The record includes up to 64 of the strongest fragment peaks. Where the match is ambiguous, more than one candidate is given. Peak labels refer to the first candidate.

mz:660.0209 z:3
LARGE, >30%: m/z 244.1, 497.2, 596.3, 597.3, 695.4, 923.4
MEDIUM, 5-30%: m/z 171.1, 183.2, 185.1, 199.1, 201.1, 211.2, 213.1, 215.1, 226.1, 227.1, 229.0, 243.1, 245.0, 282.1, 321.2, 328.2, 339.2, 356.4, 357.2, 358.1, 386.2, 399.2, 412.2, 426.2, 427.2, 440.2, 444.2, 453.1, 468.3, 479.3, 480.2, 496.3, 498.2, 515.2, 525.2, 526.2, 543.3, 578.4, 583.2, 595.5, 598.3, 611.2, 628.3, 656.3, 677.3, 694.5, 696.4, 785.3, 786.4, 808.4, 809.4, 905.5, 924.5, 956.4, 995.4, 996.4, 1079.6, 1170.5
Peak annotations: 185.1 is y1+; 339.2 is y3+; 440.2 is y4+; 497.2 is y5+; 596.3 is y6+; 695.4 is y7+; 808.4 is y8+; 923.4 is y9+; 1079.6 is y11+; 244.1 is b2+; 357.2 is b3+; 444.2 is b4+; 543.3 is b5+; 656.3 is b6+; 785.3 is b7+; 956.4 is b9+; 1170.5 is b11+; 321.2 is y3-H2O+; 578.4 is y6-H2O+; 677.3 is y7-H2O+; 905.5 is y9-H2O+; 226.1 is b2-H2O+; 426.2 is b4-H2O+; 525.2 is b5-H2O+; 358.1 is b3+ 13C; 498.2 is y5+ 13C; 696.4 is y7+ 13C; 786.4 is b7+ 13C; 809.4 is y8+ 13C; 924.5 is y9+ 13C
Best candidate: DQLSVLENGVDIVVGTPGR(+10)
How sure: 99%
Modified residues: a heavy SILAC label on R19
Formula: C78[13C]6H142N20[15N]4O30
Calculated monoisotopic mass: 1977.0406 Da
Protein match: ATP-dependent RNA helicase DDX1 (DDX1, Q92499)
Protein's organism: Homo sapiens
Observed mass: 1977.041 Da

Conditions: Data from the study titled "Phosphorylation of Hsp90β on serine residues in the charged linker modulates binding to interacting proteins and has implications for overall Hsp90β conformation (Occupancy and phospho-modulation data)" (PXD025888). The sample is from Homo sapiens. The spectra were recorded on Orbitrap Fusion. Fragment masses are of low resolution, good to about 0.5 m/z.